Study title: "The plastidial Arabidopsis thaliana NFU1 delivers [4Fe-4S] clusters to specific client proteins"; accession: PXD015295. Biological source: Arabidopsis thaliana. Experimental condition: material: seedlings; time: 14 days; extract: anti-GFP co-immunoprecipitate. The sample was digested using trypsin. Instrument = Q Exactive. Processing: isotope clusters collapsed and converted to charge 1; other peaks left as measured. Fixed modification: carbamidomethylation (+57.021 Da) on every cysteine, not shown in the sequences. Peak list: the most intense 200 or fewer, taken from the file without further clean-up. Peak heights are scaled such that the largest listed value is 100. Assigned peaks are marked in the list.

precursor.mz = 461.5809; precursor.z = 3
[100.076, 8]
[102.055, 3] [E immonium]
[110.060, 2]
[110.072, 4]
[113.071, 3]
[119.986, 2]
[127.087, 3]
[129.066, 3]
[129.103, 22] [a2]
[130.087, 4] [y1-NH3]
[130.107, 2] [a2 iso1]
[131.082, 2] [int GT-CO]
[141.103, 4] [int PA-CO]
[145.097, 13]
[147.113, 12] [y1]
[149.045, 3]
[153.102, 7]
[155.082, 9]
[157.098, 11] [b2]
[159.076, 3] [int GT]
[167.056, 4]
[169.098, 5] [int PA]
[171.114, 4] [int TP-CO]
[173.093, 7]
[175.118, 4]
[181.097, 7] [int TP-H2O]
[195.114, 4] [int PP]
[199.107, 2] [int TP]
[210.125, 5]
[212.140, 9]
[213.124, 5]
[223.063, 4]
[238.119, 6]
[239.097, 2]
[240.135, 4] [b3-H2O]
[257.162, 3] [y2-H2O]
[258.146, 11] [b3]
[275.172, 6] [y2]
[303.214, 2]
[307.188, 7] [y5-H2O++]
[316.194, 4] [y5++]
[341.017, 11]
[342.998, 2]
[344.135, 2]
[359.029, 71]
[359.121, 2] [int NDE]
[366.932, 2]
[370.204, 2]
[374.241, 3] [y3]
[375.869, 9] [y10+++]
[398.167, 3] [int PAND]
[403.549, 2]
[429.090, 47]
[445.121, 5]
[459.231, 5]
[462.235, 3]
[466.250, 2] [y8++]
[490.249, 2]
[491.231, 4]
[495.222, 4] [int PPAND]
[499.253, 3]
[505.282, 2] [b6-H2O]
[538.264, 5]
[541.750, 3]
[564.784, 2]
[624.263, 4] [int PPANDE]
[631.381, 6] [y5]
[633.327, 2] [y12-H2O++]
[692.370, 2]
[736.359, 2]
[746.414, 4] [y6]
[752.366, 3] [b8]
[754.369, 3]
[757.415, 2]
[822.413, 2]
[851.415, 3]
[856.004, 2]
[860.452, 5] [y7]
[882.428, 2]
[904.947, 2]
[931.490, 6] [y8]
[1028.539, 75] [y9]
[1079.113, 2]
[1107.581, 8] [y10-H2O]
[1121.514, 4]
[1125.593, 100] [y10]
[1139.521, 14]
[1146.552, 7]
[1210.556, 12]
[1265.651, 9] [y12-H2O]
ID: VGTPPANDEKVQK
Certainty: 99%
Lower-ranked matches: none close
PTMs: none
Elemental formula: C59H99N17O21
Mass error: +0.5 ppm
Share of listed intensity explained: 52%
Backbone bonds with an ion: 10 of 12
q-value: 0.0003
Precursor neutral mass: 1381.721 Da